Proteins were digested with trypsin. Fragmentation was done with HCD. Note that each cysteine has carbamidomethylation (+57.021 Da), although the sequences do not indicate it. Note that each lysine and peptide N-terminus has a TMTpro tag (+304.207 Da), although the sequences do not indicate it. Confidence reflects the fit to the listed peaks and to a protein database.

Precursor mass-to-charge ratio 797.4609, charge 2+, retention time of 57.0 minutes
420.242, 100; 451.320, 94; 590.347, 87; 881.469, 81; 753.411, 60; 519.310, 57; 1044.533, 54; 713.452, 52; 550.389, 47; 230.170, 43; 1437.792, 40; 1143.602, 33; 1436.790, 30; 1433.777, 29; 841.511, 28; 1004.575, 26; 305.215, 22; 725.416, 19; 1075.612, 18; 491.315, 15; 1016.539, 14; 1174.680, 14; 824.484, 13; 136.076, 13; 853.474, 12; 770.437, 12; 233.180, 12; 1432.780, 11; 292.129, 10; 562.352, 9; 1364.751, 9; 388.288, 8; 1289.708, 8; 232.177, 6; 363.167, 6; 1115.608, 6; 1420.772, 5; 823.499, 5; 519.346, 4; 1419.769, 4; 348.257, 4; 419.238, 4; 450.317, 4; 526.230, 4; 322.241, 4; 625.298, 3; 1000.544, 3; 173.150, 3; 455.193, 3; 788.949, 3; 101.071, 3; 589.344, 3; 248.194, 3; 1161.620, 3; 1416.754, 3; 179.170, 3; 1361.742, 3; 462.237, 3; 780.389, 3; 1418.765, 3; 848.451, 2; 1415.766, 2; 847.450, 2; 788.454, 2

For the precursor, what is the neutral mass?
1592.907 Da, i.e. (m/z − 1.00728) × 2.

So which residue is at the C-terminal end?
K, lysine.

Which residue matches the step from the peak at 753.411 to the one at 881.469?
The spacing comes out at 128.058. That corresponds to glutamine (Q), residue mass 128.059.

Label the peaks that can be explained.
b1 420.242, y1 451.320, b3 590.347, b5 881.469, b4 753.411, b2 519.310, b6 1044.533, y3 713.452, y2 550.389, b7 1143.602, y4 841.511, y5 1004.575, whole tag 305.215, a4 725.416, y6 1075.612, a2 491.315, a6 1016.539, y7 1174.680, y4-NH3 824.484, immonium Y 136.076, a5 853.474, internal-YQ 292.129, a3 562.352, internal-AYQ 363.167, a7 1115.608, y4-H2O 823.499, internal-AYQY 526.230, internal-YQY 455.193, parent-NH3++ 788.949, immonium Q 101.071, internal-VAYQ 462.237, parent-H2O++ 788.454

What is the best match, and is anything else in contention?
DVAYQYVK, probability 99%

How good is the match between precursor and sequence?
Calculation gives m/z 797.4602, hence an error of +0.8 ppm.

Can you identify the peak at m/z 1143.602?
It is b7 at m/z 1143.602: the first 7 residues (DVAYQYV), charge 1+.

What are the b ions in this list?
b1, b2, b3, b4, b5, b6 and b7.